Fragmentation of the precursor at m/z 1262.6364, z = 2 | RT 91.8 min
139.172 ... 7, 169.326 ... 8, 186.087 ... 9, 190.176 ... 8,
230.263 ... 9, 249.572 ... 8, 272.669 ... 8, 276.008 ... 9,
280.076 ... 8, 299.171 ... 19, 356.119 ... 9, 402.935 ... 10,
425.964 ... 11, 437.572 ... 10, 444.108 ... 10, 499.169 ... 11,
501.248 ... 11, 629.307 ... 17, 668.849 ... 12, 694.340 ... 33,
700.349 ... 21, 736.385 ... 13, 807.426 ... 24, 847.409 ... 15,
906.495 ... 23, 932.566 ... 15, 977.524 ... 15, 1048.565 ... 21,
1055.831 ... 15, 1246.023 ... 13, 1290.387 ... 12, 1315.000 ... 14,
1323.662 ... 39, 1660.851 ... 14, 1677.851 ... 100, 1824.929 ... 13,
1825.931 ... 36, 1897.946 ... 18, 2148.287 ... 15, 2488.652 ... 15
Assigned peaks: 694.340: y6; 807.426: y7; 906.495: y8; 977.524: y9; 1048.565: y10; 1323.662: y13; 1677.851: y17; 1824.929: y18; 186.087: b2; 299.171: b3; 501.248: b5; 629.307: b6; 700.349: b7; 847.409: b8
Proposed peptide: GQLMAQAFPTGVGSMAAVLGLDFDK
Estimated confidence: confident
Calculated monoisotopic mass: 2523.2502 Da | Precursor mass error: +3.2 ppm | Bonds covered: 12 of 24 | Neutral mass: 2523.258 Da | Order taken from the database: G1-Q2, M4-A5, P9-V12, G13-M15, G20-K25

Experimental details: The sample was sourced from Staphylococcus aureus. Recorded for this sample: extract: insoluble protein fraction, trypsin digest. The proteins had been digested by trypsin. The mass spectrometer was Q Exactive.